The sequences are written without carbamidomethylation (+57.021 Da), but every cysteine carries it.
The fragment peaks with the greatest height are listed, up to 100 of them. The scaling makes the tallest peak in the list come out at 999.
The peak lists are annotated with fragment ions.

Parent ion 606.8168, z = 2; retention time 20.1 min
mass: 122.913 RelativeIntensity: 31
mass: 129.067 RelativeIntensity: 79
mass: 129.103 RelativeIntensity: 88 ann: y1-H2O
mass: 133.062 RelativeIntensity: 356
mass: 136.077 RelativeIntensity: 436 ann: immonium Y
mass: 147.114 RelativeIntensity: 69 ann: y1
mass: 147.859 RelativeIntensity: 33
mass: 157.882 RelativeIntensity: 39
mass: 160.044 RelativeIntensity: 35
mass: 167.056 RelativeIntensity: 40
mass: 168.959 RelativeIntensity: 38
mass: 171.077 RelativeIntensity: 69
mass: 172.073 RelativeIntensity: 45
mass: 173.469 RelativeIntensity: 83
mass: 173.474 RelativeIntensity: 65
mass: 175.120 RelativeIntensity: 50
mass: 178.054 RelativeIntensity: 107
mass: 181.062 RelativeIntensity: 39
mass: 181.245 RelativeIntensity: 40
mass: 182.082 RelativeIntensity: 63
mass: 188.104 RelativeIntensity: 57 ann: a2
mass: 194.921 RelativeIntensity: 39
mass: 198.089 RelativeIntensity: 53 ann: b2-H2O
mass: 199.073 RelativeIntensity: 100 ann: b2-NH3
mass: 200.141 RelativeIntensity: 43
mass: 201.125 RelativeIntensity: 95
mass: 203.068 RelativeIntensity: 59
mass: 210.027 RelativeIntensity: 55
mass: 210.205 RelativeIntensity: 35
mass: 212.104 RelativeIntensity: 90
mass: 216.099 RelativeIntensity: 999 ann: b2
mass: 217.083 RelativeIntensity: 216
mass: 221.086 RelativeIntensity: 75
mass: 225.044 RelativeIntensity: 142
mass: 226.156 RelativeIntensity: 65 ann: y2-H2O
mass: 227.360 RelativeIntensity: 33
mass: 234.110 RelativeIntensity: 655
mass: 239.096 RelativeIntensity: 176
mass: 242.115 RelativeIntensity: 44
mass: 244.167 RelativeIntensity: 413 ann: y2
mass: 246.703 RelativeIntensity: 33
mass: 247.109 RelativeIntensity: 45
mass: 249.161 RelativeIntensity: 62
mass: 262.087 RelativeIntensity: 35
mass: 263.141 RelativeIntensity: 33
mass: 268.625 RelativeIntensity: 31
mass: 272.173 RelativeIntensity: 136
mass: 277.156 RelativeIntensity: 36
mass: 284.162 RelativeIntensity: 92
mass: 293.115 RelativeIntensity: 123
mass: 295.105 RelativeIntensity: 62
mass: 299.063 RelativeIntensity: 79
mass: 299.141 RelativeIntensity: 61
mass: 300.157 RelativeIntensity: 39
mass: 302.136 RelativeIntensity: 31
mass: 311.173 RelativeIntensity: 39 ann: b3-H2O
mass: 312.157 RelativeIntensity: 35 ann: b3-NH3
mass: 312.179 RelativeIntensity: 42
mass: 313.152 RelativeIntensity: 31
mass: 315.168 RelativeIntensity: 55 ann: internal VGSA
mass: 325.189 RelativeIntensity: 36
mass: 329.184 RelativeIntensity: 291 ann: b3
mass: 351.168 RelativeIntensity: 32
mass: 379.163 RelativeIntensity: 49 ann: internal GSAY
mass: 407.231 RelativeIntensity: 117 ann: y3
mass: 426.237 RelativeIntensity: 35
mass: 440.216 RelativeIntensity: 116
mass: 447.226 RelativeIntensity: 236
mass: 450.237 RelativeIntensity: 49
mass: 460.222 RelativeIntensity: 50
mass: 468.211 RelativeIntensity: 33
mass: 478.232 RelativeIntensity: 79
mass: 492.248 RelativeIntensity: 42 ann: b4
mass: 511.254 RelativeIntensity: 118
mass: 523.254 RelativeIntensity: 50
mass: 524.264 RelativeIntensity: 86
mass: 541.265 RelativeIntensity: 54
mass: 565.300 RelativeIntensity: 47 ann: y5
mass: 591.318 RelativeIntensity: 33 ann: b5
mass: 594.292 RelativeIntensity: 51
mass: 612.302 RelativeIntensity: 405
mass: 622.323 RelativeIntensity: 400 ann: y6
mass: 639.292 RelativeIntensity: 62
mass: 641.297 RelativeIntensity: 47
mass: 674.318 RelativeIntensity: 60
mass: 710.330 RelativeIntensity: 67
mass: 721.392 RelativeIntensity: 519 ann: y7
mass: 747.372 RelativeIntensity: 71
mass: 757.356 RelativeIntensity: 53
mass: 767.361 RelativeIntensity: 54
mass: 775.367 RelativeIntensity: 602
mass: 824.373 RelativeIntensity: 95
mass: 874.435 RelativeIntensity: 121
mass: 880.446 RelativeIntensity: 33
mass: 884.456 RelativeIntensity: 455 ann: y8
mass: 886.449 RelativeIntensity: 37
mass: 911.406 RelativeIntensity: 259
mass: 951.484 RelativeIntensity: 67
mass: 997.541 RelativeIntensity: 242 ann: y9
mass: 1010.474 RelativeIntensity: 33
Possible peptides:
1) TNLYVGSAYPK (99%)
Calculated mass: 1211.6186 Da; Matched intensity: 40%; Bond coverage: 8 of 10; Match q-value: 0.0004; From protein: Putative sulfotransferase NodH (nodH, Q1Q6X7); Observed mass: 1211.619 Da

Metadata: The biological material was derived from Candidatus Kuenenia stuttgartensis. Sample conditions: run type: fraction series; strain: CSTR1; material: cell extract; extract: size exclusion fraction F4 (0.5 mL); fraction: F4. Digested with trypsin. Instrument = Orbitrap Fusion; fragmentation = HCD.